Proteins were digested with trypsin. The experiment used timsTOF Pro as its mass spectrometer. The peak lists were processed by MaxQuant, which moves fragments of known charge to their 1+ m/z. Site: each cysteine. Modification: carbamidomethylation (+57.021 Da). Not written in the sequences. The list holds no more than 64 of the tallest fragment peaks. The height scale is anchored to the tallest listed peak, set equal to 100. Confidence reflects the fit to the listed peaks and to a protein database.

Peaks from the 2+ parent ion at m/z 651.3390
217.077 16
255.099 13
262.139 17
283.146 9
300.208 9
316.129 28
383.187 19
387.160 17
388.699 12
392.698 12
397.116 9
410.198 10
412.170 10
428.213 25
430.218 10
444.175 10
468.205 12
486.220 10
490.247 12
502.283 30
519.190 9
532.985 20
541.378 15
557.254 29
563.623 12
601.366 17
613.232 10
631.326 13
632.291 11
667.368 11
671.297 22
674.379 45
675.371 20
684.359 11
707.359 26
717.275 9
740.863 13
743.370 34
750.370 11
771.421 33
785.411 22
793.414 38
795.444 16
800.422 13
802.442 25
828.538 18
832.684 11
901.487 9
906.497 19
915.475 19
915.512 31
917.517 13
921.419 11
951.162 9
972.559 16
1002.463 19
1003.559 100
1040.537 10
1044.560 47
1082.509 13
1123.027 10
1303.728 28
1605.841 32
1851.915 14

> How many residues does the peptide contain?
Residues: 11.

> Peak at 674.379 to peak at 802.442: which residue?
gap=128.063; residue=glutamine (Q); residue mass=128.059

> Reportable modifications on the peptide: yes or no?
No modification to report.

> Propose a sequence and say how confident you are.
AWEIQDAIIDK (99%)

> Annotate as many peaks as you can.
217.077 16 unassigned
255.099 13 unassigned
262.139 17 y2
283.146 9 unassigned
300.208 9 unassigned
316.129 28 unassigned
383.187 19 unassigned
387.160 17 b3
388.699 12 unassigned
392.698 12 unassigned
397.116 9 unassigned
410.198 10 unassigned
412.170 10 unassigned
428.213 25 unassigned
430.218 10 unassigned
444.175 10 unassigned
468.205 12 unassigned
486.220 10 unassigned
490.247 12 unassigned
502.283 30 unassigned
519.190 9 unassigned
532.985 20 unassigned
541.378 15 unassigned
557.254 29 unassigned
563.623 12 unassigned
601.366 17 unassigned
613.232 10 unassigned
631.326 13 unassigned
632.291 11 unassigned
667.368 11 unassigned
671.297 22 unassigned
674.379 45 y6
675.371 20 unassigned
684.359 11 unassigned
707.359 26 unassigned
717.275 9 unassigned
740.863 13 unassigned
743.370 34 unassigned
750.370 11 unassigned
771.421 33 unassigned
785.411 22 y7-NH3
793.414 38 unassigned
795.444 16 unassigned
800.422 13 unassigned
802.442 25 y7
828.538 18 unassigned
832.684 11 unassigned
901.487 9 unassigned
906.497 19 unassigned
915.475 19 unassigned
915.512 31 y8
917.517 13 unassigned
921.419 11 unassigned
951.162 9 unassigned
972.559 16 unassigned
1002.463 19 unassigned
1003.559 100 unassigned
1040.537 10 b9
1044.560 47 y9
1082.509 13 unassigned
1123.027 10 unassigned
1303.728 28 unassigned
1605.841 32 unassigned
1851.915 14 unassigned

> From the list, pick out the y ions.
y2, y6, y7, y8 and y9.